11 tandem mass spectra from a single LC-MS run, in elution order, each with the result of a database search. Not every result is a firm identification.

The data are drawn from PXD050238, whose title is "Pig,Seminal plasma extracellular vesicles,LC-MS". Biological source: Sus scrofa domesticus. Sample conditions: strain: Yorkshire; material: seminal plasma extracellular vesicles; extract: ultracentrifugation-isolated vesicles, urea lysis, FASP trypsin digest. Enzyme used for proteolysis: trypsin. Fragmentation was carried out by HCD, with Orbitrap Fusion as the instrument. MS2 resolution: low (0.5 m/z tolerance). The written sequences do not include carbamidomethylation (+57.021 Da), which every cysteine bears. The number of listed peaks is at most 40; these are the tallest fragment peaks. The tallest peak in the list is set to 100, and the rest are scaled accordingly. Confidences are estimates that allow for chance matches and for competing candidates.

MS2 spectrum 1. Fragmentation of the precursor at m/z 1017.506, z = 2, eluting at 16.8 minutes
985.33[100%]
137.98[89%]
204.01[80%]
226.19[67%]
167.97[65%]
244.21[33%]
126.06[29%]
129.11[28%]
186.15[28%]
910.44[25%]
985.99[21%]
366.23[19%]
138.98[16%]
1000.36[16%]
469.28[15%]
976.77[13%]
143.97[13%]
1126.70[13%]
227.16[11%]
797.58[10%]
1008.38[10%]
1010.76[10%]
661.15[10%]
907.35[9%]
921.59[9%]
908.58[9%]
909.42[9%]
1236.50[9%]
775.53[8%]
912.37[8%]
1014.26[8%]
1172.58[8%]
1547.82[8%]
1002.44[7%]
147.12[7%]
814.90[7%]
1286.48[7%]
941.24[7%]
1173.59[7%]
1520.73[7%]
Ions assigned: 129.11 -> y1-H2O | 147.12 -> y1 | 186.15 -> a2 | 226.19 -> y2-H2O | 244.21 -> y2 | 469.28 -> y4 | 797.58 -> y7 | 907.35 -> b8 | 910.44 -> y16++ | 912.37 -> y8 | 1002.44 -> b9-H2O | 1126.70 -> y10 | 1236.50 -> b11 | 1547.82 -> b14-NH3
Best match: GRSESQM[Oxidation]DITDINTPKPK selected as M+1
Certainty: fairly confident
Mods: oxidation on M7
Cleavages seen: 7 of 17
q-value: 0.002
Measured neutral mass: 2032.997 Da (M+1 peak)

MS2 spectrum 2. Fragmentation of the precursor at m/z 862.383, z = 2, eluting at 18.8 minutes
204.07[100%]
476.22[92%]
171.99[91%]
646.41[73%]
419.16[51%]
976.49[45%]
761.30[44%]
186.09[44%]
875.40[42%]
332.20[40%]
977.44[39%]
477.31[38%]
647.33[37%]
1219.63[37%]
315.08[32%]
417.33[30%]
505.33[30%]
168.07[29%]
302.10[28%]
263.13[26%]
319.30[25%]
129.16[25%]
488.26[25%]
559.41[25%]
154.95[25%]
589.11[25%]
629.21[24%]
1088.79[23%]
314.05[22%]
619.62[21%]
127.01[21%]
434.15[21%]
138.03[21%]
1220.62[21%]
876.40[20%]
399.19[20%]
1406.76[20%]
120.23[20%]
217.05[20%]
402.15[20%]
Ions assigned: 120.23 -> imm(F) | 129.16 -> y1-H2O | 154.95 -> b2-NH3 | 171.99 -> b2 | 186.09 -> y2-H2O | 204.07 -> y2 | 302.10 -> b3-NH3 | 314.05 -> y3-H2O | 319.30 -> b3 | 332.20 -> y3 | 402.15 -> y4-NH3 | 417.33 -> b4-NH3 | 419.16 -> y4 | 434.15 -> b4 | 476.22 -> y5 | 477.31 -> y5 M+1 | 488.26 -> b5-NH3 | 505.33 -> b5 | 589.11 -> y6 | 629.21 -> y7-NH3 | 646.41 -> y7 | 647.33 -> y7 M+1 | 761.30 -> y8 | 875.40 -> y9 | 876.40 -> y9 M+1 | 976.49 -> y10 | 1219.63 -> y12 | 1220.62 -> y12 M+1
Best match: GNFDADQTNDGLGSQGK
Certainty: confident
Mods: none
Cleavages seen: 13 of 16
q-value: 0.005
Measured neutral mass: 1722.751 Da

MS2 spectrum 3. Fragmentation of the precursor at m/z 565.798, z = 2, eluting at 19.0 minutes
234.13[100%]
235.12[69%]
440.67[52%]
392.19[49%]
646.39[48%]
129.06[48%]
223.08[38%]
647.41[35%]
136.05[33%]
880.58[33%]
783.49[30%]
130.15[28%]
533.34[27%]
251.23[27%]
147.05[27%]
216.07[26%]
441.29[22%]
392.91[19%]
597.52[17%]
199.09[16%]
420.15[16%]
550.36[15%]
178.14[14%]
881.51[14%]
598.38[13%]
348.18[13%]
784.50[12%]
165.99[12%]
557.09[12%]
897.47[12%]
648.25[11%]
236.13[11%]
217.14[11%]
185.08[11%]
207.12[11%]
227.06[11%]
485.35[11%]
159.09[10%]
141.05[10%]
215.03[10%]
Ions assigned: 129.06 -> y1-H2O | 147.05 -> y1 | 223.08 -> a2 | 234.13 -> y2 | 251.23 -> b2 | 348.18 -> b3 | 392.19 -> y7++ | 420.15 -> y4 | 440.67 -> y8++ | 485.35 -> b4 | 533.34 -> y5 | 557.09 -> precursor-H2O++ | 598.38 -> b5 | 646.39 -> y6 | 783.49 -> y7 | 784.50 -> y7 M+1 | 880.58 -> y8 | 881.51 -> y8 M+1 | 897.47 -> b8
Best match: YSPHLLAN[Deamidated]SK
Certainty: fairly confident
Mods: deamidation on N8
Cleavages seen: 7 of 9
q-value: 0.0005
Protein's organism: Sus scrofa
Measured neutral mass: 1129.581 Da

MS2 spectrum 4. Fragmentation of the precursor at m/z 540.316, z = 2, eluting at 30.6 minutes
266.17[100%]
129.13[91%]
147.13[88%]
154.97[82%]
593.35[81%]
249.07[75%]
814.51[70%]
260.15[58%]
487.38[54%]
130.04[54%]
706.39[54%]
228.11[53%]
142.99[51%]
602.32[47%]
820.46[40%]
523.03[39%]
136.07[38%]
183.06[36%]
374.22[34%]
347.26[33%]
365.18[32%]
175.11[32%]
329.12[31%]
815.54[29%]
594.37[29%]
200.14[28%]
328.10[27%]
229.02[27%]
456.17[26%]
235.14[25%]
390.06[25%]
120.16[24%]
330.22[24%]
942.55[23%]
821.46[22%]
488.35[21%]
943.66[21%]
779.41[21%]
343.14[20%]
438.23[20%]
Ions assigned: 129.13 -> y1-H2O | 147.13 -> y1 | 249.07 -> b2-NH3 | 260.15 -> y2 | 266.17 -> b2 | 347.26 -> b3-H2O | 365.18 -> b3 | 374.22 -> y3 | 487.38 -> y4 | 488.35 -> y4 M+1 | 593.35 -> b5 | 594.37 -> b5 M+1 | 602.32 -> y5 | 706.39 -> b6 | 814.51 -> y7 | 815.54 -> y7 M+1 | 820.46 -> b7 | 821.46 -> b7 M+1 | 942.55 -> y8
Best match: HQVIN[Deamidated]INLK
Certainty: confident
Mods: deamidation on N5
Cleavages seen: 8 of 8
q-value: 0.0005
Measured neutral mass: 1078.617 Da

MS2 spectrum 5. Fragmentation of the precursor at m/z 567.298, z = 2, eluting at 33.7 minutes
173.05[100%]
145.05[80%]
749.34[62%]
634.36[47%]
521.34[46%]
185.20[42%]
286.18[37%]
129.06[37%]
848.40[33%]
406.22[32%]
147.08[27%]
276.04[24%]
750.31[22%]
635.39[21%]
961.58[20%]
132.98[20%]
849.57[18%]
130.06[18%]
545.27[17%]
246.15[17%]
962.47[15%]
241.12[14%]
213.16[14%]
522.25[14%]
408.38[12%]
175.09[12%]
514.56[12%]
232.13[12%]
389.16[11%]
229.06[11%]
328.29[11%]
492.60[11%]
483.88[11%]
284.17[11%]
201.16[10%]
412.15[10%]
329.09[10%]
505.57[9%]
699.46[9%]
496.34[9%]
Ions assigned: 129.06 -> y1-H2O | 145.05 -> a2 | 147.08 -> y1 | 173.05 -> b2 | 229.06 -> y2-NH3 | 246.15 -> y2 | 286.18 -> b3 | 389.16 -> y3-NH3 | 406.22 -> y3 | 521.34 -> y4 | 522.25 -> y4 M+1 | 634.36 -> y5 | 635.39 -> y5 M+1 | 749.34 -> y6 | 750.31 -> y6 M+1 | 848.40 -> y7 | 849.57 -> y7 M+1 | 961.58 -> y8 | 962.47 -> y8 M+1
Best match: TALVDIN[Deamidated]CVK
Certainty: confident
Mods: deamidation on N7
Cleavages seen: 8 of 9
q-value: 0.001
Protein's organism: Sus scrofa
Measured neutral mass: 1132.581 Da

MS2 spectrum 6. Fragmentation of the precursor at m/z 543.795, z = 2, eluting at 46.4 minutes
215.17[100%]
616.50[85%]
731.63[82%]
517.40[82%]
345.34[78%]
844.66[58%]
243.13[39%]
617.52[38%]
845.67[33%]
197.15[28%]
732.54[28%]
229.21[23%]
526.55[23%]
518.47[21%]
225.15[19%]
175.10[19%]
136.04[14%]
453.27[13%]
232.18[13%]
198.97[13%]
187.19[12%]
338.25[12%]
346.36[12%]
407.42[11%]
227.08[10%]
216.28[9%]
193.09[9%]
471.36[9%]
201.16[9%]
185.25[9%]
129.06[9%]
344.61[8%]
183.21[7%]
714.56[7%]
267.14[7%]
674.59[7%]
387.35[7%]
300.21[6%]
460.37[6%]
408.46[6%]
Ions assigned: 175.10 -> y1 | 215.17 -> a2 | 225.15 -> b2-H2O | 232.18 -> y2 | 243.13 -> b2 | 338.25 -> b3-H2O | 345.34 -> y3 | 453.27 -> b4-H2O | 460.37 -> y4 | 471.36 -> b4 | 517.40 -> y5 | 518.47 -> y5 M+1 | 616.50 -> y6 | 617.52 -> y6 M+1 | 731.63 -> y7 | 732.54 -> y7 M+1 | 844.66 -> y8 | 845.67 -> y8 M+1
Best match: ELLDVGN[Deamidated]IGR
Certainty: confident
Mods: deamidation on N7
Cleavages seen: 8 of 9
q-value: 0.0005
Measured neutral mass: 1085.575 Da

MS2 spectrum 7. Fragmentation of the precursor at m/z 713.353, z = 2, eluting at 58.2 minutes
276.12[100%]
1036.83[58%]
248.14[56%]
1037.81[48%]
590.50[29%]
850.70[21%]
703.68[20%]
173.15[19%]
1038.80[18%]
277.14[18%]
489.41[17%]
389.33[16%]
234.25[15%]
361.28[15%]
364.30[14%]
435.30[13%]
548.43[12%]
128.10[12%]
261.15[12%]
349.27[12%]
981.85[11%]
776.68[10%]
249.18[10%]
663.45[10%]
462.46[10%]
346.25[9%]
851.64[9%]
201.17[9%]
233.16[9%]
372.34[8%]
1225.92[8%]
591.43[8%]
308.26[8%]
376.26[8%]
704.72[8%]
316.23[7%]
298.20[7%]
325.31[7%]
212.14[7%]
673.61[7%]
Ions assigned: 173.15 -> a2 | 201.17 -> b2 | 234.25 -> y2 | 298.20 -> b3-H2O | 316.23 -> b3 | 349.27 -> y3 | 462.46 -> y4 | 548.43 -> a5 | 590.50 -> y6 | 591.43 -> y6 M+1 | 703.68 -> y7 | 850.70 -> y8 | 851.64 -> y8 M+1 | 981.85 -> y9 | 1225.92 -> y11
Best match: VTDEMFLGALN[Deamidated]SK
Certainty: confident
Mods: deamidation on N11
Cleavages seen: 9 of 12
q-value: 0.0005
Protein's organism: Sus scrofa
Measured neutral mass: 1424.691 Da

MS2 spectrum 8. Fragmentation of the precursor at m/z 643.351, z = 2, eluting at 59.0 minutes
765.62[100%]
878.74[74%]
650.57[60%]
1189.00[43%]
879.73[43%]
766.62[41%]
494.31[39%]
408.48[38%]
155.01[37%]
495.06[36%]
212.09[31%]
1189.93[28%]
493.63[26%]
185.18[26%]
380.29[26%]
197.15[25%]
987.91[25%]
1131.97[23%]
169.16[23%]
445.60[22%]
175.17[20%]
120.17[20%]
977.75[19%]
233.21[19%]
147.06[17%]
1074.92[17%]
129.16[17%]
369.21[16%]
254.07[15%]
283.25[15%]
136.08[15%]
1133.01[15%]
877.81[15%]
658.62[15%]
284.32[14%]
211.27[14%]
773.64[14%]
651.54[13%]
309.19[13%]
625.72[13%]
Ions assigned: 120.17 -> imm(F) | 155.01 -> b2 | 175.17 -> y1 | 212.09 -> b3 | 309.19 -> b4 | 380.29 -> a5 | 408.48 -> b5 | 650.57 -> y5 | 651.54 -> y5 M+1 | 765.62 -> y6 | 766.62 -> y6 M+1 | 878.74 -> y7 | 879.73 -> y7 M+1 | 977.75 -> y8 | 1074.92 -> y9 | 1131.97 -> y10 | 1133.01 -> y10 M+1 | 1189.00 -> y11 | 1189.93 -> y11 M+1
Best match: PGGPVIDFLNTR
Certainty: confident
Mods: none
Cleavages seen: 8 of 11
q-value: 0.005
Measured neutral mass: 1284.687 Da

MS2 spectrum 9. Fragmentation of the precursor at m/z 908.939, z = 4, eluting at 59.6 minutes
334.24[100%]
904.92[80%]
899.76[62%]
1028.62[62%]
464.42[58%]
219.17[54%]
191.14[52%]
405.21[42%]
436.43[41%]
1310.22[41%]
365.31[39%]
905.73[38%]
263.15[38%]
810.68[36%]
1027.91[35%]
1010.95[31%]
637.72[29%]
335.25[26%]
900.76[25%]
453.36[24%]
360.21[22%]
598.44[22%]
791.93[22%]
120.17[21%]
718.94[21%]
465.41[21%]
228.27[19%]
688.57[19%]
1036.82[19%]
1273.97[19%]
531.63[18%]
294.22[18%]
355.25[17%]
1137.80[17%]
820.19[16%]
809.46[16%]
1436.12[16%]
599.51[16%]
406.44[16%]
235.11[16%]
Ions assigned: 120.17 -> imm(F) | 191.14 -> a2 | 219.17 -> b2 | 334.24 -> b3 | 453.36 -> a4 | 688.57 -> y6 | 899.76 -> y8 | 900.76 -> y8 M+1 | 1010.95 -> y18++ | 1027.91 -> y28+++ | 1036.82 -> y9 | 1137.80 -> y10
Best match: AFDFAPPVAVPEQKDPDPEFPTVTHPNPEEGEK selected as M+1
Certainty: tentative
Other possibilities: AFDFAPPVAVPEQKDPDPEFPTVTHPN[Deamidated]PEEGEK (doubtful)
Either deamidation, or the instrument picked a heavier isotope.
Measured neutral mass: 3631.727 Da (M+1 peak)

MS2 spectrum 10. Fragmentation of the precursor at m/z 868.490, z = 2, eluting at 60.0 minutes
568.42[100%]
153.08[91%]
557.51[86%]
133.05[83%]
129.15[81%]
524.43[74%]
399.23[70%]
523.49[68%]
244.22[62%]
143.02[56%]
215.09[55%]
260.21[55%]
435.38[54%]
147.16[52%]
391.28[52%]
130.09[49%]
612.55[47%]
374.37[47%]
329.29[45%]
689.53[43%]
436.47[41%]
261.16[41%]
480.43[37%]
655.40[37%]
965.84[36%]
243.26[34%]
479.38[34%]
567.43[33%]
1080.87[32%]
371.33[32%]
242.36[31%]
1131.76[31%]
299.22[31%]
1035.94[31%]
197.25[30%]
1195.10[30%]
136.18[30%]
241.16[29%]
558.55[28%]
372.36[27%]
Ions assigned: 129.15 -> y1-H2O | 136.18 -> imm(Y) | 143.02 -> a2 | 147.16 -> y1 | 153.08 -> b2-H2O | 260.21 -> y2 | 299.22 -> b3 | 374.37 -> y3 | 655.40 -> b6 | 689.53 -> y6 | 965.84 -> y8 | 1080.87 -> y9
Best match: GIQDKLDYLTTLNIK selected as M+1
Certainty: confident
Mods: none
Cleavages seen: 7 of 14
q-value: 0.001
Measured neutral mass: 1734.965 Da (M+1 peak)

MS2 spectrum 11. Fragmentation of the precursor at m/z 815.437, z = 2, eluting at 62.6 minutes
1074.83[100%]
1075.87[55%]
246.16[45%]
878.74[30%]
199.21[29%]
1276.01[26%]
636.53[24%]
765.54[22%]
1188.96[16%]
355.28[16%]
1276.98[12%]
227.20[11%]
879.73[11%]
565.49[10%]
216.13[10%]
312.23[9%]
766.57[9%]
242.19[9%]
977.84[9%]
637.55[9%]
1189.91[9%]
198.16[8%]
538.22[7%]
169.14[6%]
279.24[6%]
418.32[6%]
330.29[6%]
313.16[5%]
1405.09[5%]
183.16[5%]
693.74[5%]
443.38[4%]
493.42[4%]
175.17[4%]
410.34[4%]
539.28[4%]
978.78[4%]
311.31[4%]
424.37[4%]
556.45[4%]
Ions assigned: 175.17 -> y1 | 199.21 -> a2 | 227.20 -> b2 | 246.16 -> y2 | 355.28 -> b3 | 418.32 -> y4 | 424.37 -> b4-H2O | 538.22 -> y10++ | 556.45 -> b5 | 565.49 -> y5 | 636.53 -> y6 or b6-NH3 | 693.74 -> y13-H2O++ | 765.54 -> y7 | 766.57 -> y7 M+1 | 878.74 -> y8 | 879.73 -> y8 M+1 | 977.84 -> y9 | 978.78 -> y9 M+1 | 1074.83 -> y10 | 1075.87 -> y10 M+1 | 1188.96 -> y11 | 1189.91 -> y11 M+1 | 1276.01 -> y12 | 1276.98 -> y12 M+1
Best match: LLQSNPVLEAFGN[Deamidated]AR
Certainty: confident
Mods: deamidation on N13
Cleavages seen: 11 of 14
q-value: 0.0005
Measured neutral mass: 1628.859 Da